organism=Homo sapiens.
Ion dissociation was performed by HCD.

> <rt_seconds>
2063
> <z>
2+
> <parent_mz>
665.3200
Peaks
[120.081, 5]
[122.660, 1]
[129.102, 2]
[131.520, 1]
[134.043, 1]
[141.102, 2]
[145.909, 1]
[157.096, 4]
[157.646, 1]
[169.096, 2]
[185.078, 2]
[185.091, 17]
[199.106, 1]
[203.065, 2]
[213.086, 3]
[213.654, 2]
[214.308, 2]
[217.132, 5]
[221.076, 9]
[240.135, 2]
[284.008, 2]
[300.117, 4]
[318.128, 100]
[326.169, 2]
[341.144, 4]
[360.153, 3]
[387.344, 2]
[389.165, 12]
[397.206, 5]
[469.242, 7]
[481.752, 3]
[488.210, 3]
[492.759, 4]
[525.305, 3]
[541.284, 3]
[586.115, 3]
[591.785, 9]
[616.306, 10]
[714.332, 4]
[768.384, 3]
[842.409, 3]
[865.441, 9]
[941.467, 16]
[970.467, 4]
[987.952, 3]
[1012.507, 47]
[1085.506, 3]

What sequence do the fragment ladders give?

At charge 2+, a precursor m/z of 665.3200 gives a neutral mass of 1328.625 Da.

y series read C-terminus first; origin at water plus a proton (19.018):
y1 134.043: +115.025 = D
y2 221.076: +87.033 = S
y3 318.128: +97.052 = P
y4 389.165: +71.037 = A
y(n) 714.332: +325.167 = an unassigned stretch
y(n) 970.467: +256.135 = perhaps K + Q, or Q + Q (order unknown)
y(n) 1085.506: +115.039 = D
Going from the last y ion to the whole peptide (MH+): 244.13 = perhaps F + P, or L/I + M (order unknown)

b series, N-terminal end first, starting from the mass of a proton (1.007):
b(n) 360.153: +359.146 = an unassigned stretch
b(n) 488.210: +128.057 = Q
b(n) 616.306: +128.096 = K
b(n) 842.409: +226.103 = perhaps E + P (order unknown)
b(n) 941.467: +99.058 = V
b(n) 1012.507: +71.040 = A
Whole peptide (MH+, less water) minus the last b ion: 299.12 = an unassigned stretch

That gives <gap 244.13>DQK<gap 226.103>VAPSD; these steps do not settle the rest.

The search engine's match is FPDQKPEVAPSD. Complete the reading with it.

- FP: calculated 244.121, observed 244.13
- PE: calculated 226.095, observed 226.103
Total: 1328.625 Da calculated, 1328.625 Da from the precursor.

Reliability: 0.99
What each peak is: imm(F) = 120.081 | y1+ = 134.043 | internal AP-CO = 141.102 | internal PS-CO = 157.096 | internal AP = 169.096 | internal PS = 185.091 | y2-H2O+ = 203.065 | internal PD = 213.086 | a2+ = 217.132 | y2+ = 221.076 | y3-H2O+ = 300.117 | y3+ = 318.128 | internal PEV = 326.169 | internal PDQ = 341.144 | b3+ = 360.153 | y4+ = 389.165 | internal PEVA = 397.206 | internal PDQK = 469.242 | b4+ = 488.210 | y11++ = 591.785 | b5+ = 616.306 | y7+ = 714.332 | b7+ = 842.409 | b8+ = 941.467 | y9+ = 970.467 | b9+ = 1012.507 | y10+ = 1085.506